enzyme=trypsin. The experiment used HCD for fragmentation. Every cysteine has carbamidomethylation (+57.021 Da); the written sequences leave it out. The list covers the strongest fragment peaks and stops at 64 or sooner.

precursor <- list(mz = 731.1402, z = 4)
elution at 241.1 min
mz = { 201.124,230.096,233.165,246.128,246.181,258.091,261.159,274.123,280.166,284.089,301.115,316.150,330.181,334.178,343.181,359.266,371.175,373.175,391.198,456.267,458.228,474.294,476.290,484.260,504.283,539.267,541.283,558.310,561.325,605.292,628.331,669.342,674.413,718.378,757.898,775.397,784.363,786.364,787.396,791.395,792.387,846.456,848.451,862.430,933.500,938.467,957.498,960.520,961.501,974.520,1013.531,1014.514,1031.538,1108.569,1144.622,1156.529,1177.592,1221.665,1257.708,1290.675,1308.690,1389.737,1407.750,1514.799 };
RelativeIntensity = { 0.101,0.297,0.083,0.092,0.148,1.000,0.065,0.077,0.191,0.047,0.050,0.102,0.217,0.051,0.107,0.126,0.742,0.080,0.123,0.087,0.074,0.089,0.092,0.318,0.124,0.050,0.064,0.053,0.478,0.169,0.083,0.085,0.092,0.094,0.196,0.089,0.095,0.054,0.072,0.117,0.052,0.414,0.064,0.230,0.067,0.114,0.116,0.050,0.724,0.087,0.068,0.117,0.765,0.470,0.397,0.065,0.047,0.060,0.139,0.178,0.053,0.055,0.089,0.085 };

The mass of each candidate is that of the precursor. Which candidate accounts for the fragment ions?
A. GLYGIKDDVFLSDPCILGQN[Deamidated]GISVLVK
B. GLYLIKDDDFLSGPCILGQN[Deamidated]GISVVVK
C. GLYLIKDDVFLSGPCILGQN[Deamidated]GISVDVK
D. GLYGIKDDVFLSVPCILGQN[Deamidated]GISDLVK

D, GLYGIKDDVFLSVPCILGQN[Deamidated]GISDLVK.

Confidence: very strong, 99%
What each peak is:
m/z 246.181: y2
m/z 359.266: y3
m/z 474.294: y4
m/z 561.325: y5
m/z 674.413: y6
m/z 846.456: y8
m/z 974.520: y9
m/z 1031.538: y10
m/z 1144.622: y11
m/z 1257.708: y12
m/z 1514.799: y14
m/z 757.898: y14^2
m/z 334.178: b3
m/z 391.198: b4
m/z 504.283: b5
m/z 862.430: b8
m/z 961.501: b9
m/z 1108.569: b10
m/z 1221.665: b11
m/z 1308.690: b12
m/z 1407.750: b13
m/z 957.498: y9-NH3
m/z 1013.531: y10-H2O
m/z 1014.514: y10-NH3
m/z 1290.675: b12-H2O
m/z 1389.737: b13-H2O
m/z 476.290: a5
m/z 933.500: a9
m/z 201.124: int. LS
m/z 230.096: int. PC-CO
m/z 233.165: int. FL-CO
m/z 246.128: int. CI-CO
m/z 258.091: int. PC
m/z 261.159: int. FL
m/z 274.123: int. CI
m/z 301.115: int. GQN[Deamidated]
m/z 316.150: int. ISD
m/z 371.175: int. PCI
m/z 373.175: int. N[Deamidated]GIS
m/z 458.228: int. KDDV
m/z 484.260: int. PCIL
m/z 541.283: int. PCILG
m/z 669.342: int. PCILGQ